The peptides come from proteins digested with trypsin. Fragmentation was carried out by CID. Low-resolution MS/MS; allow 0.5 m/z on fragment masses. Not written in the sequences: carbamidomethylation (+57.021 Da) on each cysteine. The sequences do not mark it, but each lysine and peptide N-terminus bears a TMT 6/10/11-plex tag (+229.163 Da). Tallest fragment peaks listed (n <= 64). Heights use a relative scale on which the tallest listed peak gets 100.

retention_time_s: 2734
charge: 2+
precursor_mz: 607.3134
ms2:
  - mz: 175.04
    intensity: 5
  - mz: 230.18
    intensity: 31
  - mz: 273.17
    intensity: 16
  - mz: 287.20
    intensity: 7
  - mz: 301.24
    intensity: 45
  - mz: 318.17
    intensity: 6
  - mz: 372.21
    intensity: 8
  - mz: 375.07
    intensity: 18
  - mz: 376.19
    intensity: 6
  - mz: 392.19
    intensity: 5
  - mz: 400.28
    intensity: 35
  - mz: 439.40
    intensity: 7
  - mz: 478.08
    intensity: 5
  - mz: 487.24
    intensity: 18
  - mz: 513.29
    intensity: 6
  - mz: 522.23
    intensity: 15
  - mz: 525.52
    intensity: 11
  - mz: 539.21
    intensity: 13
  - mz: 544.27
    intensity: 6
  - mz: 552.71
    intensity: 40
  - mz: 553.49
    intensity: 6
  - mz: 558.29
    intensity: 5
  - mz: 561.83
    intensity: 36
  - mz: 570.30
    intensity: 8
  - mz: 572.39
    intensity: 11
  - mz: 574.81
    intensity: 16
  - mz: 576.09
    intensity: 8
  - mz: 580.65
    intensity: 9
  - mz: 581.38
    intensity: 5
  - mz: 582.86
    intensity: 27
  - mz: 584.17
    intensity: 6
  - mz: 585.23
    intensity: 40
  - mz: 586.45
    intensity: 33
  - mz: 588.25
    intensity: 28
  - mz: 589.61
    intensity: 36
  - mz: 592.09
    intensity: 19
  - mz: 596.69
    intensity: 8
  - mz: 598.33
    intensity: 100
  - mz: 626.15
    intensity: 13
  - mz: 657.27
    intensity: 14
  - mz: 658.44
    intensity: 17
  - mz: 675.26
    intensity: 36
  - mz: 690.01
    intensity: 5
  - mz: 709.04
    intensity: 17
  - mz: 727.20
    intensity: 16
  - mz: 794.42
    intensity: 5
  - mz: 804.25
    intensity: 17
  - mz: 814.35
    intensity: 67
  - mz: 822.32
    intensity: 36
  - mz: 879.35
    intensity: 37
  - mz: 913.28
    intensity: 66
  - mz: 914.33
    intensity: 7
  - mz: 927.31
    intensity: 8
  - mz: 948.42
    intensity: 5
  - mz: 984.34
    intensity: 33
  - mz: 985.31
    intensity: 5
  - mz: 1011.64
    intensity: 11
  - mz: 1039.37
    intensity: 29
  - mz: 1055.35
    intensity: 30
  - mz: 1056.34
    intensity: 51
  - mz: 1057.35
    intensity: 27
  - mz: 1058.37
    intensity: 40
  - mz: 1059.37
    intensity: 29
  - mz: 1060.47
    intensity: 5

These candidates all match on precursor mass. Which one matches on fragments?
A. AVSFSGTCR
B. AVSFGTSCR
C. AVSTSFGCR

Option C. Matching the b and y ions to the spectrum gives 10 for A, 10 for B and 15 for C.

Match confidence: near certain
Explained peaks:
  175.04 y1
  392.19 y3
  539.21 y4
  626.15 y5
  727.20 y6
  814.35 y7
  913.28 y8
  301.24 b1
  400.28 b2
  487.24 b3
  588.25 b4
  675.26 b5
  822.32 b6
  879.35 b7
  1039.37 b8
  375.07 y3-NH3
  570.30 b4-H2O
  657.27 b5-H2O
  804.25 b6-H2O
  273.17 a1
  372.21 a2
  794.42 a6
  598.33 precursor-H2O²⁺
  376.19 y3-NH3+i
  914.33 y8+i